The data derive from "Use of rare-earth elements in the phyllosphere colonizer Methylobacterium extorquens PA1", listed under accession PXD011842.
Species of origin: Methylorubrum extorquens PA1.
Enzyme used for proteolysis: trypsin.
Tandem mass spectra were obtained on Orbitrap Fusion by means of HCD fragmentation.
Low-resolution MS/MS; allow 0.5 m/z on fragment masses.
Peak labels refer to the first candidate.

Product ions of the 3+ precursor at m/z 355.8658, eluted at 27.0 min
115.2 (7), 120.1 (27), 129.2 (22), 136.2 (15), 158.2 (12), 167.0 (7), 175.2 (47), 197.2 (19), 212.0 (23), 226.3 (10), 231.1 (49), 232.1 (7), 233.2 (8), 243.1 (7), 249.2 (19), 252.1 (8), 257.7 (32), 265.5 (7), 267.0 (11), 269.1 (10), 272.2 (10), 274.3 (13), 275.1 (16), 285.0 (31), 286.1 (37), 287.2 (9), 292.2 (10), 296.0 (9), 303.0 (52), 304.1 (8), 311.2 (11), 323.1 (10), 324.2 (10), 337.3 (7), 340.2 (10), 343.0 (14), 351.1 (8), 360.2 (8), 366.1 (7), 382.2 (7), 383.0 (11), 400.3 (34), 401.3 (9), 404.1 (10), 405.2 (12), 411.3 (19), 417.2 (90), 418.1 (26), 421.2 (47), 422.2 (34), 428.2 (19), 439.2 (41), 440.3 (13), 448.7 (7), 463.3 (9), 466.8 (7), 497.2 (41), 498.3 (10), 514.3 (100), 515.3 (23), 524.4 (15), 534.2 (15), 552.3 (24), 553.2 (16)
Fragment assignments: 120.1 immonium F; 175.2 y1; 257.7 y4(2+); 275.1 b2-17; 292.2 b2; 303.0 y2; 382.2 b6(2+); 417.2 y3; 418.1 y3 M+1; 421.2 b3-18; 439.2 b3; 440.3 b3 M+1; 514.3 y4; 515.3 y4 M+1; 552.3 b4
Call: KYFLPNQR 0.99
Chemical formula: C50H76N14O12 | Theoretical neutral mass: 1064.5767 Da | Explained intensity: 44% | Backbone bonds with an ion: 6 of 7 | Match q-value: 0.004 | Order not fixed by the main ion series: K1-Y2